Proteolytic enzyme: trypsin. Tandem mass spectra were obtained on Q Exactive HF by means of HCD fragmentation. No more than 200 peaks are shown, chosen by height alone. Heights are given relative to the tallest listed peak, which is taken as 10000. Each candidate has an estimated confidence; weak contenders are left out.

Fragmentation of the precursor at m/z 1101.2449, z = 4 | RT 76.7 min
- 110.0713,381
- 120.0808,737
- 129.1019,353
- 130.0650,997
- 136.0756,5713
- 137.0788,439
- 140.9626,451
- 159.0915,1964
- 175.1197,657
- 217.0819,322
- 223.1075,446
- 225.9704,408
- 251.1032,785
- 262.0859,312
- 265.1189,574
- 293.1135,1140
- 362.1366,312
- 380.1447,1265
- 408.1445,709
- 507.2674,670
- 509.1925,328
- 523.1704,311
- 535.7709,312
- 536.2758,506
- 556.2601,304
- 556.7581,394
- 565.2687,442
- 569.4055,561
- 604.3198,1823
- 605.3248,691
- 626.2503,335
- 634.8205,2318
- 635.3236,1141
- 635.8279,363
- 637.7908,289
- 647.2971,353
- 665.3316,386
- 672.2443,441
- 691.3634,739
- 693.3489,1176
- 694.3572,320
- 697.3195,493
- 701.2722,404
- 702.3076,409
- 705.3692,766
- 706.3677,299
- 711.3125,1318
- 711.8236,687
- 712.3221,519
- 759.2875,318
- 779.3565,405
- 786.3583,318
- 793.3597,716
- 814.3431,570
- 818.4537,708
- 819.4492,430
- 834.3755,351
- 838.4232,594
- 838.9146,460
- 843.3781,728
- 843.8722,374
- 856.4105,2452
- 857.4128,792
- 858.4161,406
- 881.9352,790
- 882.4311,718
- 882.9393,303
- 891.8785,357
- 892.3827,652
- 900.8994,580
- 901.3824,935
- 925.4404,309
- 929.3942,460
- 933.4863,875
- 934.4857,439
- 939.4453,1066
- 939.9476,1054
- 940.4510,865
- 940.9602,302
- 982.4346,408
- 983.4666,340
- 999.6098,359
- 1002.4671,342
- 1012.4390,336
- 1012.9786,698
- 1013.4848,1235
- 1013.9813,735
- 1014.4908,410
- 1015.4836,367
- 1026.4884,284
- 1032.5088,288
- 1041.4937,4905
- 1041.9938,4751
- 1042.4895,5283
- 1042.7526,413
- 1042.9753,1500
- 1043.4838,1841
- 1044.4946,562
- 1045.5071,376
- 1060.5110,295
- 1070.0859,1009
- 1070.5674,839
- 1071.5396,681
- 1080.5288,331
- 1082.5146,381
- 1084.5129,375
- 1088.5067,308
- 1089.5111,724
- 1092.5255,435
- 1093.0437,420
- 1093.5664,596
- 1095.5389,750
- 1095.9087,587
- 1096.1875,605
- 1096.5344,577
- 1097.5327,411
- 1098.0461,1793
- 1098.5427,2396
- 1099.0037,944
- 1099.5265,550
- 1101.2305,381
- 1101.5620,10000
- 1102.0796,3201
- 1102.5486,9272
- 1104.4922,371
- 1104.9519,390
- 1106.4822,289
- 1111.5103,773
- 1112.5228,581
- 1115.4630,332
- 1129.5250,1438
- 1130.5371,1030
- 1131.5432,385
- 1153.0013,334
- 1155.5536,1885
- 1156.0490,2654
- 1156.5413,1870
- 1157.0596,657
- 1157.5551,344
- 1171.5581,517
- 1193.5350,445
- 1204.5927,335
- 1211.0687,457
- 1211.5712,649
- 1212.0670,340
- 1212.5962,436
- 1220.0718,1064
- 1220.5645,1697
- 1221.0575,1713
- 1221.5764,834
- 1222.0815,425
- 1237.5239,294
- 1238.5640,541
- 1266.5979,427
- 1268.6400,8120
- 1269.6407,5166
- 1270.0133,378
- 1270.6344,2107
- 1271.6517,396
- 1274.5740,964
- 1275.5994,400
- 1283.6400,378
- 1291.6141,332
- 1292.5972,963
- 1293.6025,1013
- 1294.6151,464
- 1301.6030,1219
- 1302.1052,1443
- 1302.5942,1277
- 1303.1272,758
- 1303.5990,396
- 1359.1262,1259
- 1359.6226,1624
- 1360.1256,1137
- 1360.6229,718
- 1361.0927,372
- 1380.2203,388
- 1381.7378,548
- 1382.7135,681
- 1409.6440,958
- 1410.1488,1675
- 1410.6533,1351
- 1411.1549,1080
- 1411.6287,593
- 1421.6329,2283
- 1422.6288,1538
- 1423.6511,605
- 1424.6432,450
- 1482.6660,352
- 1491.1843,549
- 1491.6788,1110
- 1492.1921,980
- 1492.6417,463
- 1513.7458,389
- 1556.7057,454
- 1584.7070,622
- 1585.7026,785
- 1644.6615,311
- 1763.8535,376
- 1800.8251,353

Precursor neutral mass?
4400.950 Da. Working: subtract the proton mass 1.00728 from the m/z, then multiply by 4.

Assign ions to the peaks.
110.07 (imm H) | 120.08 (imm F) | 136.08 (imm Y) | 137.08 (imm Y M+1) | 159.09 (imm W) | 175.12 (y1) | 217.08 (internal TD) | 223.11 (internal SY-CO) | 251.10 (internal SY) | 265.12 (internal YT) | 293.11 (internal YE) | 362.14 (internal SYE-H2O) | 380.14 (internal SYE) | 408.14 (internal DYE) | 507.27 (b5) | 509.19 (internal EYTD) | 523.17 (internal DYED) | 535.77 (y9²⁺) | 556.26 (b9-H2O²⁺) | 556.76 (b9-NH3²⁺) | 565.27 (b9²⁺) | 604.32 (y5) | 605.32 (y5 M+1) | 634.82 (y11²⁺) | 635.32 (y11²⁺ M+1) | 635.83 (y11²⁺ M+2) | 637.79 (b10-H2O²⁺) | 665.33 (internal PTHDLT) | 691.36 (y12²⁺) | 693.35 (b6) | 694.36 (b6 M+1) | 702.31 (b11-H2O²⁺) | 705.37 (y6) | 706.37 (y6 M+1) | 711.31 (b11²⁺) | 818.45 (y7) | 834.38 (b13-H2O²⁺) | 838.42 (y14²⁺) | 843.38 (b13²⁺) | 843.87 (b13²⁺ M+1) | 856.41 (b7) | 857.41 (b7 M+1) | 858.42 (b7 M+2) | 881.94 (y15²⁺) | 882.43 (y15²⁺ M+1) | 882.94 (y15²⁺ M+2) | 891.88 (b14-H2O²⁺) | 892.38 (b14-NH3²⁺) | 900.90 (b14²⁺) | 933.49 (y8) | 934.49 (y8 M+1) | 939.45 (y16²⁺) | 939.95 (y16²⁺ M+1) | 940.45 (y16²⁺ M+2) | 940.96 (y16²⁺ M+3) | 982.43 (b15²⁺) | 1012.98 (y17²⁺) | 1013.48 (y17²⁺ M+1) | 1013.98 (y17²⁺ M+2) | 1014.49 (y17²⁺ M+3) | 1032.51 (y18-H2O²⁺) | 1041.49 (y18²⁺) | 1041.99 (y18²⁺ M+1) | 1042.49 (y18²⁺ M+2) | 1089.51 (y19-NH3²⁺) | 1098.05 (y19²⁺) | 1098.54 (y19²⁺ M+1) | 1111.51 (b9-H2O) | 1112.52 (b9-H2O M+1) | 1129.53 (b9) | 1130.54 (b9 M+1) | 1131.54 (b9 M+2) | 1155.55 (y20²⁺) | 1156.05 (y20²⁺ M+1) | 1156.54 (y20²⁺ M+2) | 1211.07 (y21-H2O²⁺) | 1211.57 (y21-H2O²⁺ M+1) | 1212.07 (y21-H2O²⁺ M+2) | 1220.07 (y21²⁺) | 1220.56 (y21²⁺ M+1) | 1221.06 (y21²⁺ M+2) | 1268.64 (y11) | 1269.64 (y11 M+1) | 1270.63 (y11 M+2) | 1274.57 (b10-H2O) | 1292.60 (b10) | 1293.60 (b10 M+1) | 1294.62 (b10 M+2) | 1301.60 (y22²⁺) | 1302.11 (y22²⁺ M+1) | 1359.13 (y23²⁺) | 1359.62 (y23²⁺ M+1) | 1360.13 (y23²⁺ M+2) | 1360.62 (y23²⁺ M+3) | 1381.74 (y12) | 1409.64 (y24²⁺) | 1410.15 (y24²⁺ M+1) | 1410.65 (y24²⁺ M+2) | 1411.15 (y24²⁺ M+3) | 1421.63 (b11) | 1422.63 (b11 M+1) | 1482.67 (y25-NH3²⁺) | 1491.18 (y25²⁺) | 1491.68 (y25²⁺ M+1) | 1492.19 (y25²⁺ M+2) | 1556.71 (a12) | 1584.71 (b12) | 1585.70 (b12 M+1)

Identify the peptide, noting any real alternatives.
ALGHQWYWSYEYTDYEDLGFDSYMIPTHDLTPGQFR (99%)

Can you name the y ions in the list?
y1, y5, y6, y7, y8, y9, y11, y12, y14, y15, y16, y17, y18, y19, y20, y21, y22, y23, y24 and y25.